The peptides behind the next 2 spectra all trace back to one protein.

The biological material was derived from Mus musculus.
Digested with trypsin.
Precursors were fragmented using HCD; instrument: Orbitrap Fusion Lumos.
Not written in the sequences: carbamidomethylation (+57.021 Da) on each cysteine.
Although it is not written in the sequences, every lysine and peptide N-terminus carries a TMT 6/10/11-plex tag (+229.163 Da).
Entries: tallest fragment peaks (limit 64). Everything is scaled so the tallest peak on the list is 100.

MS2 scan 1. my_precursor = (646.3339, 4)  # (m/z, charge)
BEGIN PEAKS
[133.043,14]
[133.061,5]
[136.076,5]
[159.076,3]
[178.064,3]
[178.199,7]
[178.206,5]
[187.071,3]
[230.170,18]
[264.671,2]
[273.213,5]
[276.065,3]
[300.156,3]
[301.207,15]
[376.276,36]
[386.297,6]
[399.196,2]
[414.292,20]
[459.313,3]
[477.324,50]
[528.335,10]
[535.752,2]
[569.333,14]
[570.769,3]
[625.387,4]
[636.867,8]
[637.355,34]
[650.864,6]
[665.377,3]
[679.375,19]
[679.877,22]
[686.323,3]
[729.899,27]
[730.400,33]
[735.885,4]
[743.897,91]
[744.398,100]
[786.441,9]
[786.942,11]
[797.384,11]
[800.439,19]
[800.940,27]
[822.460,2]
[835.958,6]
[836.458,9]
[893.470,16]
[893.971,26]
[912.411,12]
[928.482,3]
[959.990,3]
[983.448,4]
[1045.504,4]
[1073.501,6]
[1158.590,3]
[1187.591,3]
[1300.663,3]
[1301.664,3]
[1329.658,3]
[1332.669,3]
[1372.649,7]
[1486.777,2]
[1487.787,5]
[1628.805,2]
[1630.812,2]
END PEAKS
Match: AIPNLRENYGELADCCTK
Confidence: 0.98
Fragment assignments: 744.398 (b11(2+) isotope), 743.897 (b11(2+)), 477.324 (y2), 376.276 (y1), 637.355 (y3), 800.940 (b12(2+) isotope), 893.971 (b14(2+) isotope), 679.877 (b10(2+) isotope), 414.292 (b2), 800.439 (b12(2+)), 679.375 (b10(2+)), 230.170 (cleaved tag), 893.470 (b14(2+)), 301.207 (b1), 569.333 (b8(2+)), 133.043 (Imm-C(cam)), 912.411 (y5), 797.384 (y4), 836.458 (b13(2+) isotope), 650.864 (b9(2+)), 386.297 (a2), 835.958 (b13(2+)), 136.076 (Imm-Y), 273.213 (a1), 983.448 (y6), 625.387 (b4), 276.065 (int. DC), 187.071 (int. GE), 459.313 (y2-18), 300.156 (int. GEL), 159.076 (int. GE-28), 1486.777 (b11), 399.196 (y4(2+))

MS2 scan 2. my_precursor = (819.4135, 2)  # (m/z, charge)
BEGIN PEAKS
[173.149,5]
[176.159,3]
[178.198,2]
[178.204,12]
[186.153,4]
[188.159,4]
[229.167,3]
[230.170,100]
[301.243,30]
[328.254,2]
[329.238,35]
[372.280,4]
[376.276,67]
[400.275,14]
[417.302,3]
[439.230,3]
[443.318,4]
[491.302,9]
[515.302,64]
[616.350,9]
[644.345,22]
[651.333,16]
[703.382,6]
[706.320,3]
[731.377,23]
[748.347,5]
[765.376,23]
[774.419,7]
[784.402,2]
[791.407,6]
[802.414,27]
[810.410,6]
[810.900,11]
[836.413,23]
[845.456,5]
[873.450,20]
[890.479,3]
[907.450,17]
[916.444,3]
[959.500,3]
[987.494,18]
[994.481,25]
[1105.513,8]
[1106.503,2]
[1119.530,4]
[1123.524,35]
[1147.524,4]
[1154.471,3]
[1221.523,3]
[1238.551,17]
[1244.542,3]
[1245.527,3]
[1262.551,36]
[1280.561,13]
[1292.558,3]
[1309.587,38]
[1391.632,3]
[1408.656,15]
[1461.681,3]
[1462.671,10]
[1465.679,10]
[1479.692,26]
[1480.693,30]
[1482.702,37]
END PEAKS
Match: VADESAANCDK
Confidence: 0.99
Fragment assignments: 230.170 (cleaved tag), 376.276 (y1), 515.302 (b3), 1309.587 (y10), 1262.551 (b10), 329.238 (b1), 1123.524 (y8), 301.243 (a1), 802.414 (b6), 994.481 (y7), 731.377 (b5), 836.413 (y5), 765.376 (y4), 644.345 (b4), 873.450 (b7), 987.494 (b8), 907.450 (y6), 1238.551 (y9), 651.333 (y3), 400.275 (b2), 810.900 (parent-17(2+)), 491.302 (y2), 616.350 (a4), 1105.513 (y8-18), 774.419 (a6), 703.382 (a5), 810.410 (parent-18(2+)), 748.347 (y4-17), 845.456 (a7), 1119.530 (a9), 1147.524 (b9), 372.280 (a2), 1221.523 (y9-17), 1245.527 (b10-17), 959.500 (a8), 1292.558 (y10-17), 1244.542 (b10-18), 1106.503 (y8-17), 784.402 (b6-18)

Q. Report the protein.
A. Albumin (Alb, P07724).

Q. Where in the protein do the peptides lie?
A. VADESAANCDK (78-88), AIPNLRENYGELADCCTK (100-117).

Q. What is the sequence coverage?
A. 5%, that is 29 of 608 residues.